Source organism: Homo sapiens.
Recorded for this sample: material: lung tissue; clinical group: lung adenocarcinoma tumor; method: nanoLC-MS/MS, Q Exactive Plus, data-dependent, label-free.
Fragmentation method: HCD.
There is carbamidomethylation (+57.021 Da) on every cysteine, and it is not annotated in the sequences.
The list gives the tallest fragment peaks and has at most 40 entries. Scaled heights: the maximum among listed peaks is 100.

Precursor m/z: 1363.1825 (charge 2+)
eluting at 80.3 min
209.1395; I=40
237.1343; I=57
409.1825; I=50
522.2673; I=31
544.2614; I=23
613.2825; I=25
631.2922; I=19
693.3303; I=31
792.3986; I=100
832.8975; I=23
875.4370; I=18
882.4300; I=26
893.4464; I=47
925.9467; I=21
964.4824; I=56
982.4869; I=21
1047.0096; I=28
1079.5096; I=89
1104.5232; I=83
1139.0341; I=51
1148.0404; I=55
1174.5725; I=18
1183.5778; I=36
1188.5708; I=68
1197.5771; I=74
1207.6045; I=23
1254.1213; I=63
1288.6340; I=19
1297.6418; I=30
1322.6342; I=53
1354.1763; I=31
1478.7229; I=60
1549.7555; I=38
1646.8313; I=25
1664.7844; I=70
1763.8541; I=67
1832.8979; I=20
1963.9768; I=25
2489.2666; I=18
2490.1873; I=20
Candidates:
1. HVGDLGNVTADKDGVADVSIEDSVISL	0.99
Modified residues: none | Theoretical neutral mass: 2724.3454 Da | Mass error: +1.9 ppm | Cleavages seen: 22 of 26 | Protein: Superoxide dismutase [Cu-Zn] (SOD1, P00441) | Residues: 81-107 | Measured neutral mass: 2724.350 Da | Order taken from the database: H1-V2, G3-D4, G6-N7, G14-V15
Labelled peaks: 1832.8979: y18 | 237.1343: b2 | 409.1825: b4 | 522.2673: b5 | 693.3303: b7 | 792.3986: b8 | 893.4464: b9 | 964.4824: b10 | 1079.5096: b11 | 1207.6045: b12 | 1322.6342: b13 | 1478.7229: b15 | 1549.7555: b16 | 1664.7844: b17 | 832.8975: b17^2 | 1763.8541: b18 | 882.4300: b18^2 | 925.9467: b19^2 | 1963.9768: b20 | 982.4869: b20^2 | 1047.0096: b21^2 | 1104.5232: b22^2 | 1148.0404: b23^2 | 1197.5771: b24^2 | 1254.1213: b25^2 | 1297.6418: b26^2 | 875.4370: b9-H2O | 1139.0341: b23-H2O^2 | 1188.5708: b24-H2O^2 | 2490.1873: b25-NH3 | 1288.6340: b26-H2O^2 | 209.1395: a2 | 1354.1763: parent-H2O^2